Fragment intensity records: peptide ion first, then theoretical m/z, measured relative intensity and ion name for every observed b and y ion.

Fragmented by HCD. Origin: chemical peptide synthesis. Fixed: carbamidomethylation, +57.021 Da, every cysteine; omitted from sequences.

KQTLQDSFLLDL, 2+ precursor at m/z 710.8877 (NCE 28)
peak 1061.563 I=100 [b9]
peak 247.129 I=95 [y2]
peak 948.479 I=74 [b8]
peak 1174.647 I=41 [b10]
peak 531.285 I=31 [b9^2]
peak 360.213 I=27 [y3]
peak 132.102 I=17 [y1]
peak 801.410 I=15 [b7]
peak 474.743 I=14 [b8^2]
peak 599.351 I=14 [b5]
peak 645.340 I=14 [b11^2]
peak 471.293 I=12 [b4]
peak 714.378 I=12 [b6]
peak 587.827 I=11 [b10^2]
peak 1289.674 I=11 [b11]
peak 473.297 I=7 [y4]
peak 358.208 I=6 [b3]
peak 401.209 I=5 [b7^2]
peak 257.161 I=4 [b2]
peak 620.365 I=2 [y5]
peak 950.483 I=2 [y8]
peak 1063.567 I=1 [y9]

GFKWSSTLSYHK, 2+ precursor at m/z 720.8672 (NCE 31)
peak 1108.542 I=100 [y9]
peak 922.463 I=89 [y8]
peak 618.822 I=42 [y10^2]
peak 519.271 I=33 [b4]
peak 284.172 I=30 [y2]
peak 835.431 I=26 [y7]
peak 534.267 I=19 [y4]
peak 333.192 I=13 [b3]
peak 447.235 I=11 [y3]
peak 748.399 I=11 [y6]
peak 147.113 I=10 [y1]
peak 606.303 I=8 [b5]
peak 647.351 I=8 [y5]
peak 1236.637 I=7 [y10]
peak 794.383 I=6 [b7]
peak 554.775 I=5 [y9^2]
peak 647.814 I=5 [b11^2]
peak 205.097 I=4 [b2]
peak 1157.563 I=4 [b10]
peak 692.356 I=3 [y11^2]
peak 907.467 I=3 [b8]
peak 1294.621 I=3 [b11]
peak 693.336 I=2 [b6]
peak 994.499 I=2 [b9]

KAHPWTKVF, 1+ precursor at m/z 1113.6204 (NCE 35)
peak 777.429 I=100 [y6]
peak 337.198 I=85 [b3]
peak 849.473 I=51 [b7]
peak 948.541 I=44 [b8]
peak 620.330 I=35 [b5]
peak 721.378 I=29 [b6]
peak 393.250 I=27 [y3]
peak 494.297 I=27 [y4]
peak 914.488 I=18 [y7]
peak 680.377 I=14 [y5]
peak 434.251 I=11 [b4]
peak 200.139 I=10 [b2]
peak 985.525 I=6 [y8]
peak 265.155 I=4 [y2]

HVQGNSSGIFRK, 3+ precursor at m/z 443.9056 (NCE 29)
peak 620.388 I=100 [y5]
peak 450.282 I=78 [y3]
peak 147.113 I=50 [y1]
peak 707.420 I=50 [y6]
peak 536.258 I=48 [b5]
peak 237.135 I=37 [b2]
peak 354.214 I=30 [y6^2]
peak 563.366 I=28 [y4]
peak 547.291 I=27 [y10^2]
peak 623.290 I=27 [b6]
peak 767.343 I=25 [b8]
peak 310.698 I=23 [y5^2]
peak 422.215 I=22 [b4]
peak 312.148 I=20 [b6^2]
peak 397.730 I=15 [y7^2]
peak 794.452 I=12 [y7]
peak 365.193 I=11 [b3]
peak 596.825 I=8 [y11^2]
peak 225.645 I=7 [y3^2]
peak 282.187 I=6 [y4^2]
peak 303.214 I=5 [y2]

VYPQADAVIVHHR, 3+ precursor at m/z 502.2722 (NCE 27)
peak 621.839 I=100 [y11^2]
peak 263.139 I=11 [b2]
peak 449.237 I=9 [y3]
peak 509.283 I=9 [y9^2]
peak 548.305 I=7 [y4]
peak 573.312 I=7 [y10^2]
peak 1017.559 I=7 [y9]
peak 661.389 I=6 [y5]
peak 312.178 I=4 [y2]
peak 175.119 I=3 [y1]
peak 703.370 I=3 [y12^2]
peak 831.495 I=3 [y7]
peak 946.522 I=3 [y8]
peak 225.122 I=2 [y3^2]
peak 274.656 I=2 [y4^2]
peak 331.198 I=2 [y5^2]
peak 416.251 I=2 [y7^2]
peak 760.458 I=2 [y6]
peak 473.764 I=1 [y8^2]

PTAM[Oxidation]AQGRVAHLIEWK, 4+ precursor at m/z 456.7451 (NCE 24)
peak 576.307 I=100 [y15^3]
peak 568.785 I=73 [b11^2]
peak 542.624 I=69 [y14^3]
peak 497.929 I=48 [b14^3]
peak 333.192 I=38 [y2]
peak 379.526 I=38 [b11^3]
peak 575.319 I=37 [y4]
peak 417.221 I=23 [b12^3]
peak 344.705 I=19 [y5^2]
peak 688.403 I=19 [y5]
peak 462.235 I=17 [y3]
peak 147.113 I=15 [y1]
peak 500.256 I=15 [b10^2]
peak 704.396 I=15 [y12^2]
peak 746.390 I=13 [b14^2]
peak 199.108 I=12 [b2]
peak 625.327 I=12 [b12^2]
peak 777.914 I=12 [y13^2]
peak 454.915 I=10 [b13^3]
peak 604.849 I=10 [y10^2]
peak 518.945 I=8 [y13^3]
peak 559.956 I=8 [b15^3]
peak 446.254 I=6 [y11^3]
peak 464.737 I=6 [b9^2]
peak 668.878 I=6 [y11^2]
peak 413.235 I=4 [y6^2]
peak 448.753 I=4 [y7^2]
peak 469.933 I=4 [y12^3]
peak 813.433 I=4 [y14^2]
peak 999.504 I=4 [b10]

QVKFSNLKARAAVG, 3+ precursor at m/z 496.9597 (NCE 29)
peak 631.372 I=100 [y12^2]
peak 544.320 I=82 [y6]
peak 567.325 I=45 [y11^2]
peak 672.415 I=45 [y7]
peak 336.711 I=18 [y7^2]
peak 493.791 I=18 [y10^2]
peak 175.108 I=9 [y2]
peak 393.253 I=9 [y8^2]

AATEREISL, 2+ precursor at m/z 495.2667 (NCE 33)
peak 847.452 I=100 [y7]
peak 219.134 I=71 [y2]
peak 658.315 I=53 [b6]
peak 132.102 I=47 [y1]
peak 771.400 I=43 [b7]
peak 143.081 I=31 [b2]
peak 858.432 I=29 [b8]
peak 746.404 I=25 [y6]
peak 918.489 I=19 [y8]
peak 617.362 I=14 [y5]
peak 529.273 I=7 [b5]
peak 244.129 I=4 [b3]
peak 329.661 I=1 [b6^2]
peak 429.719 I=1 [b8^2]

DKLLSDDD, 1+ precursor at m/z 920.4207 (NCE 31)
peak 357.213 I=100 [b3]
peak 470.297 I=70 [b4]
peak 244.129 I=52 [b2]
peak 564.215 I=28 [y5]
peak 672.356 I=26 [b6]
peak 451.131 I=22 [y4]
peak 787.383 I=19 [b7]
peak 557.329 I=14 [b5]
peak 249.072 I=12 [y2]
peak 677.299 I=12 [y6]
peak 805.394 I=10 [y7]
peak 364.099 I=8 [y3]

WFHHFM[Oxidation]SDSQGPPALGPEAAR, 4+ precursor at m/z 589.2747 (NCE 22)
peak 688.777 I=100 [b11^2]
peak 600.310 I=82 [y6]
peak 821.349 I=71 [b14^2]
peak 524.223 I=59 [b13^3]
peak 543.289 I=49 [y5]
peak 881.484 I=35 [y9]
peak 547.902 I=31 [b14^3]
peak 713.394 I=28 [y7]
peak 272.148 I=27 [y5^2]
peak 300.659 I=18 [y6^2]
peak 489.772 I=16 [y10^2]
peak 737.304 I=14 [b12^2]
peak 877.891 I=13 [b15^2]
peak 906.402 I=12 [b16^2]
peak 491.872 I=10 [b12^3]
peak 357.201 I=9 [y7^2]
peak 585.596 I=9 [b15^3]
peak 604.603 I=9 [b16^3]
peak 784.431 I=9 [y8]
peak 785.830 I=7 [b13^2]
peak 459.521 I=6 [b11^3]
peak 660.267 I=6 [b10^2]
peak 317.193 I=4 [y3]
peak 441.246 I=4 [y9^2]
peak 446.236 I=2 [y4]
peak 518.283 I=2 [y11^2]
peak 596.237 I=1 [b9^2]